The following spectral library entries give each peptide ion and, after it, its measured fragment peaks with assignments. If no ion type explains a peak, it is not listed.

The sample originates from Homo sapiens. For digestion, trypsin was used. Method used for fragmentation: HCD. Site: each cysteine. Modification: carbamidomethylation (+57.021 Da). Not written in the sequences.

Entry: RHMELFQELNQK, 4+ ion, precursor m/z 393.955
101.07	14	Q immonium
102.06	15	E immonium
110.07	4	H immonium
120.08	100	F immonium
129.10	12	y1-H2O
130.09	6	y1-NH3
147.11	8	y1
215.14	4	internal EL-CO
243.11	7	internal NQ
243.13	5	internal EL
257.16	5	y2-H2O
258.14	12	y2-NH3
275.17	5	y2
277.63	21	b4^2
294.17	5	b2
334.17	27	b5^2
356.19	5	internal LNQ
372.19	8	y3-NH3
389.21	24	y3
407.70	7	b6^2
471.73	4	b7^2
502.30	13	y4
554.25	32	b4
631.34	6	y5
639.34	5	a5
667.33	44	b5
814.40	12	b6
Reliability: 99%

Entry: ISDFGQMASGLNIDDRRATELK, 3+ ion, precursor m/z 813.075
120.08	32	F immonium
129.10	12	y1-H2O
147.11	13	y1
173.13	34	a2
201.12	29	b2
235.11	19	internal DF-CO
263.10	10	internal DF
298.14	24	b3-H2O
316.15	46	b3
333.16	9	internal FGQ
407.16	8	internal SDFG
437.27	8	y7^2
750.91	12	y13^2
794.42	34	y14^2
829.94	68	y15^2
873.53	22	y7
886.95	10	y16-NH3^2
895.46	78	y16^2
950.98	11	y17-NH3^2
959.49	28	y17^2
978.99	9	y18-H2O^2
979.50	21	y18-NH3^2
988.00	100	y18^2
1053.03	10	y19-NH3^2
1061.54	51	y19^2
1110.54	10	y20-NH3^2
1119.05	48	y20^2
1153.56	10	y21-H2O^2
1154.06	17	y21-H2O^2 iso1
1162.57	63	y21^2
Reliability: 99%

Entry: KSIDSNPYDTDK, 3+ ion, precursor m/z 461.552
129.10	100	y1-H2O
130.09	35	y1-NH3
136.08	59	Y immonium
147.11	45	y1
329.22	16	b3
363.19	38	y3
369.67	72	y6^2
444.24	36	b4
478.21	48	y4
513.27	22	b5-H2O
531.28	30	b5
628.30	23	b6-NH3
641.28	67	y5
645.32	47	b6
738.33	78	y6
Reliability: 99%